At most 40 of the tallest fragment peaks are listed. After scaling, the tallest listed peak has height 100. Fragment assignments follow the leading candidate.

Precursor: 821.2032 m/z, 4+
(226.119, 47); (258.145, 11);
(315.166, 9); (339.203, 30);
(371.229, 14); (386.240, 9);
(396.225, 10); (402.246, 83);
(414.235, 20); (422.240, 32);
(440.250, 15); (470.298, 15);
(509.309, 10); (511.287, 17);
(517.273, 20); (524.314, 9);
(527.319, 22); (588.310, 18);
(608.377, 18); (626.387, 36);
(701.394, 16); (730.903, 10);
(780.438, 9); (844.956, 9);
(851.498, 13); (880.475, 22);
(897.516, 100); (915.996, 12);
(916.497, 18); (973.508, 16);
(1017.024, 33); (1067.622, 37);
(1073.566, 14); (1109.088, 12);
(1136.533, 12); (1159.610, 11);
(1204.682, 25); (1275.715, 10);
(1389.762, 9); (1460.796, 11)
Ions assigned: 402.25 y4 | 517.27 y5 +D | 588.31 y6 +A | 701.39 y7 +I | 897.52 y9 +PV | 1067.62 y11 +GI | 1204.68 y12 +H | 1275.72 y13 +A | 1389.76 y14 +N | 1460.80 y15 +A | 730.90 y15++ | 780.44 y16++ +V | 844.96 y17++ +E | 880.48 y18++ +A | 916.00 y19++ +A | 973.51 y20++ +D | 1017.02 y21++ +S | 1073.57 y22++ +I | 1109.09 y23++ +A | 1159.61 y24++ +T | 371.23 b4 | 470.30 b5 +V | 527.32 b6 +G | 626.39 b7 +V | 851.50 b9 +PQ | 509.31 b6-H2O | 608.38 b7-H2O | 226.12 int PQ | 258.15 int VTG | 315.17 int TGVG | 339.20 int PQI | 414.24 int QITA | 440.25 int PQIT | 511.29 int PQITA | 916.50 y19++ isotope
Shortlist:
  IVTGVGVPQITAISDAAEVANAHGIPVIADGGIR (confidence 0.99)
Molecular formula: C144H241N41O46; Theoretical neutral mass: 3280.7779 Da; Matched intensity: 91%; Protein: Inosine-5'-monophosphate dehydrogenase (guaB, B6EGZ5); Protein positions: 309-342; Protein's organism: Aliivibrio salmonicida; Observed mass: 3280.784 Da

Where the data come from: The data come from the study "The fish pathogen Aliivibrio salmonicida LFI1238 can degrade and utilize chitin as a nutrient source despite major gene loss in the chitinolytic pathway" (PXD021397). Derived from Aliivibrio salmonicida LFI1238. Sample details: strain: LFI1238; medium: minimal medium with 1% beta-chitin as sole carbon source; time: mid-exponential phase. The protease used was trypsin. The mass spectrometer used was Q Exactive, with HCD as the fragmentation method.